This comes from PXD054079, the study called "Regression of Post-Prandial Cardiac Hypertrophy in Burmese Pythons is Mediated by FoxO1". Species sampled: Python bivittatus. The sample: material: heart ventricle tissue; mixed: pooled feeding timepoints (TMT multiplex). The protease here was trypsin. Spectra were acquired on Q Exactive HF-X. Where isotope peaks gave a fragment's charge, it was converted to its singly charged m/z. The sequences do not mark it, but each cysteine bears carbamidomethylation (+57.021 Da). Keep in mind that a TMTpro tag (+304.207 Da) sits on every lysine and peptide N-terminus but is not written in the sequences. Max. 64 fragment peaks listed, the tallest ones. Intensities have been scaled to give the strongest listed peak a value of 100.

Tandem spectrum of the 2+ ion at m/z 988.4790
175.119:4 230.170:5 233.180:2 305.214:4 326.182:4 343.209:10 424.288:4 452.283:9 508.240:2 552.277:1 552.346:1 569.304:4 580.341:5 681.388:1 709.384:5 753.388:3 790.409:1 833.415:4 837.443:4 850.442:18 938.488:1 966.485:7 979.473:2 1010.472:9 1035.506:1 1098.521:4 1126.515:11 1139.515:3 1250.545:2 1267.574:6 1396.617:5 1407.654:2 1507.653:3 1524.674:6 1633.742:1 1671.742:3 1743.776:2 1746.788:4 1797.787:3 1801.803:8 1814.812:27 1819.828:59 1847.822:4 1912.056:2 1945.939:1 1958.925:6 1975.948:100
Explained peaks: 175.119 y1; 305.214 intact tag; 326.182 y3-NH3; 343.209 y3; 424.288 a1; 452.283 b1; 508.240 int PPSPE; 552.277 y5-NH3; 552.346 a2; 569.304 y5; 580.341 b2; 681.388 a3; 709.384 b3; 753.388 y7; 833.415 y8-NH3; 837.443 b4; 850.442 y8; 938.488 a5; 966.485 b5; 979.473 p-H2O 2+; 1010.472 y9; 1098.521 a6; 1126.515 b6; 1139.515 y10; 1250.545 y11-NH3; 1267.574 y11; 1396.617 y12; 1407.654 b9; 1507.653 y13-NH3; 1524.674 y13; 1633.742 b11; 1975.948 p
Suggested sequence: FQEQECPPSPEPAR (almost certain)
Elemental formula: C79[13C]7H131N21[15N]2O28S | Explained intensity: 66% | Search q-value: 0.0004 | Protein: Ras-related protein R-Ras2 isoform X1 (RRAS2, A0A9F2W7V4) | Residues: 153-166 | Observed mass: 1974.943 Da | Order not fixed by the main ion series: P8-S9, P10-E11, P12-A13